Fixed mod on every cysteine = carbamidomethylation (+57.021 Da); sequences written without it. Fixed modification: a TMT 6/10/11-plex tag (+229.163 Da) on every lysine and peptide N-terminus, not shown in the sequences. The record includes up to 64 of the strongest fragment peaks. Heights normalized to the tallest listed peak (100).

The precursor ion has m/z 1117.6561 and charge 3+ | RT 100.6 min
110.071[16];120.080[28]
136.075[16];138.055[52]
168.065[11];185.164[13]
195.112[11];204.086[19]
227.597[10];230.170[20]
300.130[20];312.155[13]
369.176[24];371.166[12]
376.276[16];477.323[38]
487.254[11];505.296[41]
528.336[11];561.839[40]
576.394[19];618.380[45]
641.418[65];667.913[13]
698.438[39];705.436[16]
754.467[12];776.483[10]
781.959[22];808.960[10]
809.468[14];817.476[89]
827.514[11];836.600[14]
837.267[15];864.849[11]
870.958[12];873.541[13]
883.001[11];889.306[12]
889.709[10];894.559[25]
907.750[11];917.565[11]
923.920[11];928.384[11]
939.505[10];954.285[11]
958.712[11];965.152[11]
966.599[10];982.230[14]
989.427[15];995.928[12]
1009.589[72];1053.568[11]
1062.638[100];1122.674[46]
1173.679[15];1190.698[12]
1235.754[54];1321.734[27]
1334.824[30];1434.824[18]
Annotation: 376.28 y1 | 477.32 y2 | 576.39 y3 | 705.44 y4 | 1062.64 y7 | 1190.70 y8 | 1321.73 y9 | 1434.82 y10 | 528.34 b4 | 641.42 b5 | 698.44 b6 | 894.56 b8 | 1009.59 b9 | 1122.67 b10 | 1235.75 b11 | 1334.82 b12 | 1173.68 y8-NH3 | 300.13 int NNA | 312.16 int PVD | 369.18 int GPVD | 371.17 int NNAA | 487.25 int PFLE | 120.08 imm F | 230.17 tag ion
Best match: ALGGIGPVDLLVNNAALVIMQPFLEVTK 0.99
Error: +0.3 ppm | Backbone bonds with an ion: 16 of 27 | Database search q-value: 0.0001 | Species: Mus musculus | Measured neutral mass: 3349.946 Da

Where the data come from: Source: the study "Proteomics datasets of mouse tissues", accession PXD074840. The sample comes from Mus musculus. Conditions of this sample: strain: C57BL/6N; sex: male and female mixed in TMT set. The protease here was trypsin. The spectra come from Orbitrap Exploris 240, and fragmentation was by HCD.